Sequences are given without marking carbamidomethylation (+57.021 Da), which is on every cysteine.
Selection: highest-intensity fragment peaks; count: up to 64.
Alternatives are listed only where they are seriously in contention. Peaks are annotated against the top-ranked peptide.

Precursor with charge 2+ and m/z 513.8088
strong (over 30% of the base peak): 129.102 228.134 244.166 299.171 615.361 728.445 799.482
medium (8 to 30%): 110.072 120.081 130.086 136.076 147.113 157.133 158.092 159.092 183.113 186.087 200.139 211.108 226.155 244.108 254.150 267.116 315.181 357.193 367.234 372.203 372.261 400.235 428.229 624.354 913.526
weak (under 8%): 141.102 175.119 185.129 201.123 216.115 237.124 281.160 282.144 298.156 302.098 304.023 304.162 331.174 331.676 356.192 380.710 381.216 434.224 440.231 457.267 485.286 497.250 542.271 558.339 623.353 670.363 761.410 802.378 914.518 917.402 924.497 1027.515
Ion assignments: 147.113 -> y1, 244.166 -> y2, 372.261 -> y3, 558.339 -> y4, 615.361 -> y5, 728.445 -> y6, 799.482 -> y7, 913.526 -> y8, 457.267 -> y8²⁺, 228.134 -> b2, 299.171 -> b3, 129.102 -> y1-H2O, 130.086 -> y1-NH3, 226.155 -> y2-H2O, 211.108 -> b2-NH3, 281.160 -> b3-H2O, 282.144 -> b3-NH3, 200.139 -> a2, 157.133 -> internal AI-CO, 158.092 -> internal NA-CO, 185.129 -> internal AI, 186.087 -> internal NA, 216.115 -> internal GW-CO, 244.108 -> internal GW, 315.181 -> internal WK, 356.192 -> internal NAIG, 357.193 -> internal IGW, 372.203 -> internal GWK, 428.229 -> internal AIGW, 485.286 -> internal IGWK, 159.092 -> immonium W
What it could be:
* LNAIGWKPK (confident, 99%)
Protein: GDP-L-fucose synthase (fcl, A0AAI8MNL3); Location: 326-334; Organism: Helicobacter cinaedi; Residues the ladder does not order: none

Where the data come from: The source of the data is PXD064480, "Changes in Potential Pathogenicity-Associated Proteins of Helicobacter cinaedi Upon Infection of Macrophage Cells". The sample analysed here came from Helicobacter cinaedi CCUG 18818 = ATCC BAA-847. Conditions of this sample: strain: ATCC BAA-847. Digested with trypsin. Spectrometer: Q Exactive HF.